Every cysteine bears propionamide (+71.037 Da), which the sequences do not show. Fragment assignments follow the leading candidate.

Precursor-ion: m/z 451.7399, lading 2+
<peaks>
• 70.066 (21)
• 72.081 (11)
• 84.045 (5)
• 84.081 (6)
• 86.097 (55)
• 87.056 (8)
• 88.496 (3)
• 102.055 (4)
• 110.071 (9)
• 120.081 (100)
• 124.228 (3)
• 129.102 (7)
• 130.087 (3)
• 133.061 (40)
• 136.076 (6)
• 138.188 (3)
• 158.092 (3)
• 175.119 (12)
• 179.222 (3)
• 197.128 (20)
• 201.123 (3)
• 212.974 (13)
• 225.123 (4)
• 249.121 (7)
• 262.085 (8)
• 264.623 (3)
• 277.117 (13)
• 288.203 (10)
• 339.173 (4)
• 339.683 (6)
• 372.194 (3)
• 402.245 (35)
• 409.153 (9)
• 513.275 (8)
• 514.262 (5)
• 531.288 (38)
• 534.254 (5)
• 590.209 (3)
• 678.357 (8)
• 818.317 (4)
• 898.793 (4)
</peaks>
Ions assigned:
  175.119 y1 +R
  288.203 y2 +L
  402.245 y3 +N
  531.288 y4 +E
  678.357 y5 +F
  339.683 y5(2+)
  225.123 b2 +(pyro)-QL
  372.194 b3 +F
  158.092 y1-NH3
  513.275 y4-H2O
  514.262 y4-NH3
  84.045 a1
  197.128 a2
  249.121 int. FE-CO
  277.117 int. FE
  86.097 immonium L/I
  87.056 immonium N
  102.055 immonium E
  120.081 immonium F
Putative peptide: (pyro)-QLFENLR - 99%
Modifications: cyclisation to pyroglutamate on the N-terminus
Chemical formula: C41H63N11O12
Precursor error: -0.6 ppm
Intensity explained: 67%
Bonds covered: 5 of 6
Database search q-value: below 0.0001
Protein: PGM2 protein (PGM2, A6QQ11)
Position in protein: 507-513
Measured neutral mass: 901.465 Da
Residues whose order the peaks leave open: Q1-L2

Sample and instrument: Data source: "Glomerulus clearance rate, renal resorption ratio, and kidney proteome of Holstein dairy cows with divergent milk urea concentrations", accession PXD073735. Source species: Bos taurus. Sample details: strain: German Holstein; material: kidney cortex and medulla; medium: total mixed ration, 15% crude protein. The enzyme used for digestion was trypsin. The instrument was Q Exactive HF.